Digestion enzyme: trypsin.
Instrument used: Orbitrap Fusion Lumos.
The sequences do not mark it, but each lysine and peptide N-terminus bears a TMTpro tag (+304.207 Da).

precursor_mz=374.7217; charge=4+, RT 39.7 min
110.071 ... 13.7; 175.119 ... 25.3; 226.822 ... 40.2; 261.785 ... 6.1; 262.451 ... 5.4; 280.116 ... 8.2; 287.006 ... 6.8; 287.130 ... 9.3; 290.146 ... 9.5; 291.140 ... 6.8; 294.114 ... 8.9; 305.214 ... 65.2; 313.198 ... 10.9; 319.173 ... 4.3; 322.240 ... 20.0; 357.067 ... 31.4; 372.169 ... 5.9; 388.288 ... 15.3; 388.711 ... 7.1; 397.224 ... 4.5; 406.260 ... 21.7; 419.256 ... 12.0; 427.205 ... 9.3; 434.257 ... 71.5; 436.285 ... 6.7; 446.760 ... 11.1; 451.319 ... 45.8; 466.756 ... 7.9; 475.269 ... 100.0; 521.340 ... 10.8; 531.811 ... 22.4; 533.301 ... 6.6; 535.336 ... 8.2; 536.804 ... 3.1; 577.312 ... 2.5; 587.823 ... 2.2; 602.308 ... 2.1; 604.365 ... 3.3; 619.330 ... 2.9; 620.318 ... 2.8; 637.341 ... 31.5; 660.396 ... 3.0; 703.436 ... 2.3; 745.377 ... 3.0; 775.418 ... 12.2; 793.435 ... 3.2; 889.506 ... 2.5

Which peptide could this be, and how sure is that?
EIGVRPLHDR
ID confidence: confident

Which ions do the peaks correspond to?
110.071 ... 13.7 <imm(H)>; 175.119 ... 25.3 <y1>; 226.822 ... 40.2 <?>; 261.785 ... 6.1 <?>; 262.451 ... 5.4 <?>; 280.116 ... 8.2 <?>; 287.006 ... 6.8 <?>; 287.130 ... 9.3 <?>; 290.146 ... 9.5 <y2>; 291.140 ... 6.8 <?>; 294.114 ... 8.9 <?>; 305.214 ... 65.2 <tag ion>; 313.198 ... 10.9 <int GVR>; 319.173 ... 4.3 <y5^2>; 322.240 ... 20.0 <?>; 357.067 ... 31.4 <?>; 372.169 ... 5.9 <?>; 388.288 ... 15.3 <?>; 388.711 ... 7.1 <y6-17^2>; 397.224 ... 4.5 <y6^2>; 406.260 ... 21.7 <a1>; 419.256 ... 12.0 <?>; 427.205 ... 9.3 <y3>; 434.257 ... 71.5 <b1>; 436.285 ... 6.7 <?>; 446.760 ... 11.1 <y7^2>; 451.319 ... 45.8 <?>; 466.756 ... 7.9 <y8-17^2>; 475.269 ... 100.0 <y8^2>; 521.340 ... 10.8 <?>; 531.811 ... 22.4 <y9^2>; 533.301 ... 6.6 <?>; 535.336 ... 8.2 <b7^2>; 536.804 ... 3.1 <?>; 577.312 ... 2.5 <?>; 587.823 ... 2.2 <?>; 602.308 ... 2.1 <?>; 604.365 ... 3.3 <b3>; 619.330 ... 2.9 <y5-18>; 620.318 ... 2.8 <y5-17>; 637.341 ... 31.5 <y5>; 660.396 ... 3.0 <?>; 703.436 ... 2.3 <b4>; 745.377 ... 3.0 <?>; 775.418 ... 12.2 <?>; 793.435 ... 3.2 <y6>; 889.506 ... 2.5 <?>

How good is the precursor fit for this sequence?
The m/z calculates to 374.7221, so the error is -1.0 ppm.

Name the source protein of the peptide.
Co-chaperonin GroES (groES, Q6MRI2), residues 5 to 14.